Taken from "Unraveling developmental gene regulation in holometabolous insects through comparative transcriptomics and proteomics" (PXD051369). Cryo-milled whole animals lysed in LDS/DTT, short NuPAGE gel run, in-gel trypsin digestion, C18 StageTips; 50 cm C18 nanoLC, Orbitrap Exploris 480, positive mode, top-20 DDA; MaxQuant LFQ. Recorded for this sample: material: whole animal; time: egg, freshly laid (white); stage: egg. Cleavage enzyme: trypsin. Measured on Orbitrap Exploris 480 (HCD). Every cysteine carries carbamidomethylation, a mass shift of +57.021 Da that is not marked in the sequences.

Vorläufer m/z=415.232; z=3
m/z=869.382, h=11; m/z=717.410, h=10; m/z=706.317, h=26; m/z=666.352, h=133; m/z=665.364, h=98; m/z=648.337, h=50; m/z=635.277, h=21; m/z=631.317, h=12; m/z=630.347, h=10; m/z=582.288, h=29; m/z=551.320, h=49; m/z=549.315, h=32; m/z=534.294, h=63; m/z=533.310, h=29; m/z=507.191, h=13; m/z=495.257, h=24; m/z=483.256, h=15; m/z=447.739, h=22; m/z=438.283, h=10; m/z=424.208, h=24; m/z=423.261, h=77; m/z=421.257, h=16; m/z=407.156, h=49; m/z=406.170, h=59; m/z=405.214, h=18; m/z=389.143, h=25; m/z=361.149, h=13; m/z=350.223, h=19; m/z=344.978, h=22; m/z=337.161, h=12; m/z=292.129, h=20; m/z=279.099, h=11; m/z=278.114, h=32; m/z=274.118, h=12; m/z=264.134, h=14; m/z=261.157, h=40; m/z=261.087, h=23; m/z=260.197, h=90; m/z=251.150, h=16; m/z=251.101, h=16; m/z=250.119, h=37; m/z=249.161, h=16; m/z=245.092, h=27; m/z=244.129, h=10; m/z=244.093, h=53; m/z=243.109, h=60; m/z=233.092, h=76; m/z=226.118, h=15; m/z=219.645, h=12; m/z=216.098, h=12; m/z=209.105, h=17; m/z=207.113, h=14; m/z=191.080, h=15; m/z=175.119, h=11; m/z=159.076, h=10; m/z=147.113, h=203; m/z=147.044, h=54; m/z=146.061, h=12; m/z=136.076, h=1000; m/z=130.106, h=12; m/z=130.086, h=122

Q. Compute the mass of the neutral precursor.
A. Evaluating 3 × (m/z − 1.00728) gives 1242.674 Da.

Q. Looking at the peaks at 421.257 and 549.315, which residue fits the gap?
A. The observed gap, 128.058, agrees with the residue mass of glutamine (Q), 128.059.

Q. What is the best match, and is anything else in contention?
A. VLHAQISAYNK
Match probability: 99%

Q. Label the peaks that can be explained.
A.
y1-NH3 130.086
Imm-Y 136.076
y1 147.113
int SA 159.076
int HA 209.105
y2-NH3 244.129
int YN-CO 250.119
int LH 251.150
y2 261.157
int YN 278.114
int HAQ 337.161
b3 350.223
b4 421.257
y8 2+ 447.739
y4 495.257
b5 549.315
y5 582.288

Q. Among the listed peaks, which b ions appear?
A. b3, b4 and b5.

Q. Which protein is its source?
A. Apolipophorins (A0A8R2AHC4), residues 1055 to 1065; number of other genes with the same peptide: 2.

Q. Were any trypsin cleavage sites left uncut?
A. No, none.